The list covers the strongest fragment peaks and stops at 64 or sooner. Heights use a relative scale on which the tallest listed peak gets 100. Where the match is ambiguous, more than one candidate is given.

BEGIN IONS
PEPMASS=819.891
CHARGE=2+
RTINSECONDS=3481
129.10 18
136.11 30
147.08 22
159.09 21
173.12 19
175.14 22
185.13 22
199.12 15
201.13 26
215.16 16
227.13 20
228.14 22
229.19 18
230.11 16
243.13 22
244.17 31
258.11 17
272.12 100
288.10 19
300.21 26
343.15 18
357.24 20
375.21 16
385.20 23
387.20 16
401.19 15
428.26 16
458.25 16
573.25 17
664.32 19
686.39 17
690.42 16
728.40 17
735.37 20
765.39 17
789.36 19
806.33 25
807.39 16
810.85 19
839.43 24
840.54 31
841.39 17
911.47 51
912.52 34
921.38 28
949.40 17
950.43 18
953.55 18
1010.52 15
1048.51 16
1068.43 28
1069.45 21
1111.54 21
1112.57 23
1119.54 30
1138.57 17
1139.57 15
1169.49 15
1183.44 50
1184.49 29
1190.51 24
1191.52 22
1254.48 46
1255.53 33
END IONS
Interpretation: DGVIADFDAAEQM(+15.99)LK - 0.80; alternatively DGVIADFDAAEQM(+15.99)IK - 0.20
Labelled peaks for the first candidate:
* 129.10 = y1-H2O+
* 147.08 = y1+
* 173.12 = b2+
* 243.13 = y2-NH3+
* 244.17 = a3+
* 272.12 = b3+
* 357.24 = a4+
* 385.20 = b4+
* 428.26 = a5+
* 664.32 = y5+
* 735.37 = y6+
* 789.36 = y7-NH3+
* 806.33 = y7+
* 807.39 = y7+ isotope
* 810.85 = precursor-H2O++
* 921.38 = y8+
* 1068.43 = y9+
* 1069.45 = y9+ isotope
* 1183.44 = y10+
* 1184.49 = y10+ isotope
* 1254.48 = y11+
* 1255.53 = y11+ isotope

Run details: Recorded for this sample: organism: marine plankton community; material: filtered near-surface seawater particles. Proteins were cut into peptides with trypsin. Measurements were performed with Orbitrap Fusion as the instrument. MS2 resolution: low (0.5 m/z tolerance).